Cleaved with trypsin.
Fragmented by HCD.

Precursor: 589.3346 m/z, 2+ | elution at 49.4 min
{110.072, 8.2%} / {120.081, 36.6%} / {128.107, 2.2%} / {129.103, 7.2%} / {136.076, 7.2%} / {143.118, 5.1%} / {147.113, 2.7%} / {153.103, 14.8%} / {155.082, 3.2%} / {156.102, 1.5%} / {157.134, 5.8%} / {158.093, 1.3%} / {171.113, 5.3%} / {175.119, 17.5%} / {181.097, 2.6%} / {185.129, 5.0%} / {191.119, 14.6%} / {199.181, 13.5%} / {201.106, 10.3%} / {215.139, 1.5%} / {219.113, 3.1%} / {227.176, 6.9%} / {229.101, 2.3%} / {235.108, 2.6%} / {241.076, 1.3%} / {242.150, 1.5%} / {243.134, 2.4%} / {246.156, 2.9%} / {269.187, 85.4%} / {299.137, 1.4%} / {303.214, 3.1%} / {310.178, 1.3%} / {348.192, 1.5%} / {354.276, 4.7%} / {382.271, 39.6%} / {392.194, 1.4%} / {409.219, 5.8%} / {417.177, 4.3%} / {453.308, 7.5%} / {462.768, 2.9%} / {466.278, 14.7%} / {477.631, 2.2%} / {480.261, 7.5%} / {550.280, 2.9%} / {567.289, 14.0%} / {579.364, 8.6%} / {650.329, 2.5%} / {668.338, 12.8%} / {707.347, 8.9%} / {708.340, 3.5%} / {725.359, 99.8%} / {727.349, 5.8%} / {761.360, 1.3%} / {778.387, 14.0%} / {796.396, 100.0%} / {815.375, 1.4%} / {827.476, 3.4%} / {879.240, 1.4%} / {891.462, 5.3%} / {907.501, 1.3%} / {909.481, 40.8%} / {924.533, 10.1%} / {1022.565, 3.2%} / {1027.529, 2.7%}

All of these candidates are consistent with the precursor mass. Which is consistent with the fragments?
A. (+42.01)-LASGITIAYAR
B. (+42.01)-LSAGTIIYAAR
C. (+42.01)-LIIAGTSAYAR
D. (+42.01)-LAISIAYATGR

Result: C, (+42.01)-LIIAGTSAYAR. Matching b and y ions: 6 for A, 6 for B, 14 for C and 4 for D.

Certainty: confident
Peak assignments: a1 at 128.107 | immonium Y at 136.076 | b1 at 156.102 | int IA-CO at 157.134 | y1-NH3 at 158.093 | y1 at 175.119 | int IA at 185.129 | int II-CO at 199.181 | int II at 227.176 | int AY at 235.108 | int IAG at 242.150 | y2 at 246.156 | b2 at 269.187 | a3 at 354.276 | b3 at 382.271 | y3-NH3 at 392.194 | y3 at 409.219 | b4 at 453.308 | y4 at 480.261 | y5 at 567.289 | y6-H2O at 650.329 | y6 at 668.338 | y7-H2O at 707.347 | y7 at 725.359 | y8-H2O at 778.387 | y8 at 796.396 | y9-H2O at 891.462 | y9 at 909.481 | y10 at 1022.565